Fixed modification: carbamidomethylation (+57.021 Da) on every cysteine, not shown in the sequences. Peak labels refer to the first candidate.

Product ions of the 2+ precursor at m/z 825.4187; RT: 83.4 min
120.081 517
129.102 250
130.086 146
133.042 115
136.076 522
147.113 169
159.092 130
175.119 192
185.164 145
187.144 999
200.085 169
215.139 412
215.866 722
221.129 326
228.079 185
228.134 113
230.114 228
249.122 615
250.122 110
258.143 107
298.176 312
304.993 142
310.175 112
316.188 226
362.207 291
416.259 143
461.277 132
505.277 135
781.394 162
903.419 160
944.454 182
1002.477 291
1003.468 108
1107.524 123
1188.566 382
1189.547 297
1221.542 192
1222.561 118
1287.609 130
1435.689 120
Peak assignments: y1 +K (147.113), y4 +MVQ (505.277), y6 +FE (781.394), y7 +Y (944.454), y8 +Y (1107.524), y9 +N (1221.542), y11 +TI (1435.689), b2 +TI (215.139), b3 +T (316.188), y1-H2O (129.102), y1-NH3 (130.086), y2-NH3 (258.143), b3-H2O (298.176), a2 (187.144), int IN (228.134), imm F (120.081), imm Y (136.076)
Likeliest peptide: TITINYYFEMVQK (high)
Mods: none
Cleavages seen: 8 of 12
Residues the ladder does not order: T1-I2, F8-E9, M10-Q12

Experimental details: Digested with trypsin. These are HCD spectra acquired on Q Exactive HF-X.